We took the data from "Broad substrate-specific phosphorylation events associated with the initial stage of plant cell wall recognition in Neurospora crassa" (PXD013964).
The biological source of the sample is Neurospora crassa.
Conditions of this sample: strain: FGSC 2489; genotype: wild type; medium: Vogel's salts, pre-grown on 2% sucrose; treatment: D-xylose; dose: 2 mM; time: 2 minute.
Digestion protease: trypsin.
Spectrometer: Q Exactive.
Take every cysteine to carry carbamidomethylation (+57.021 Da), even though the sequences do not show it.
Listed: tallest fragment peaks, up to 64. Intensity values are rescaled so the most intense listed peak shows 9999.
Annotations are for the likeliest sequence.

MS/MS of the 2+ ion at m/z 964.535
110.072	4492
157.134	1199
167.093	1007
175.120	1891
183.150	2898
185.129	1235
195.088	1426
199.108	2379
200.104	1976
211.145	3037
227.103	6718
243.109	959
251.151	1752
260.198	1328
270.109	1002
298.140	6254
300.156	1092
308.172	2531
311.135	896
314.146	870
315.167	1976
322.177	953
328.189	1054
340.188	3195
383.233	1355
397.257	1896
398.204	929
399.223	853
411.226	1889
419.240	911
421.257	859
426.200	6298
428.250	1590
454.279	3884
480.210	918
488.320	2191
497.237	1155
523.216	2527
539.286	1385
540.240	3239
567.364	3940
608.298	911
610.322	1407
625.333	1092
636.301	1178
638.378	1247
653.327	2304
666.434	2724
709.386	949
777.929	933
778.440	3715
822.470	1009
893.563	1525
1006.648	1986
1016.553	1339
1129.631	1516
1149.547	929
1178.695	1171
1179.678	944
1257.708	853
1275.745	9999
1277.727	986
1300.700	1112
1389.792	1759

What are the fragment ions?
- 260.198: y2 +LK
- 397.257: y3 +H
- 454.279: y4 +G
- 567.364: y5 +L
- 666.434: y6 +V
- 893.563: y8 +NI
- 1006.648: y9 +I
- 1178.695: y11 +GD
- 1275.745: y12 +P
- 638.378: y12++
- 1389.792: y13 +N
- 211.145: b2 +IP
- 340.188: b3 +E
- 411.226: b4 +A
- 539.286: b5 +Q
- 653.327: b6 +N
- 322.177: b3-H2O
- 636.301: b6-NH3
- 183.150: a2
- 383.233: a4
- 625.333: a6
- 167.093: int(GH-CO)
- 195.088: int(GH)
- 199.108: int(PE-CO)
- 200.104: int(AQ)
- 227.103: int(PE)
- 243.109: int(QN)
- 251.151: int(HL)
- 270.109: int(PGD)
- 298.140: int(PEA)
- 308.172: int(LGH)
- 314.146: int(AQN)
- 421.257: int(LGHL)
- 426.200: int(PEAQ)
- 497.237: int(PGDIN)
- 540.240: int(PEAQN)
- 610.322: int(PGDINI)
- 110.072: imm H

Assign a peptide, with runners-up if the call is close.
* IPEAQNPGDINIVLGHLK | secure